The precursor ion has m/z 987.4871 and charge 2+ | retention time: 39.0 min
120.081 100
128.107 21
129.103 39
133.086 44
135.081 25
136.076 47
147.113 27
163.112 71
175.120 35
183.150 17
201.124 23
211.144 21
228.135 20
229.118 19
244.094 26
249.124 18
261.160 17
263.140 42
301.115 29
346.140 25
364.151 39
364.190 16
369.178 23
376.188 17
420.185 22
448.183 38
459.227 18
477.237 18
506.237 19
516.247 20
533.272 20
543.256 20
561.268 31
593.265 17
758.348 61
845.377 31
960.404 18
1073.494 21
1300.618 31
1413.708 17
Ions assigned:
* 120.081 = F immonium
* 244.094 = b3
* 301.115 = b4
* 448.183 = b5
* 506.237 = internal PGHVD
* 533.272 = a6
* 543.256 = b6-H2O
* 561.268 = b6
* 758.348 = y7
* 845.377 = y8
* 960.404 = y9
* 1073.494 = y10
* 1300.618 = y12
* 1413.708 = y13
Candidate: DGAGFLINLIDSPGHVDFS, 99%
Theoretical neutral mass: 1972.9531 Da | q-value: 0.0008 | Measured neutral mass: 1972.960 Da | Termini: one end was not made by the enzyme | Residues the ladder does not order: D1-A3, N8-L9, P13-S19

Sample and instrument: Sample from Homo sapiens. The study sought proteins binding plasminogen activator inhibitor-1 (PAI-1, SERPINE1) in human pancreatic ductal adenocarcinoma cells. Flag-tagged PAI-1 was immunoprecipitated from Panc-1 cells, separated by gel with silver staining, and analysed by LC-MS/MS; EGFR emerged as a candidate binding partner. The sample: strain: Panc-1; material: pancreatic ductal adenocarcinoma cells; treatment: pull-down with bait Flag-PAI-1; extract: anti-Flag immunoprecipitate. Enzymatic digestion was performed using trypsin. Fragmentation was carried out by HCD, with Q Exactive Plus as the instrument.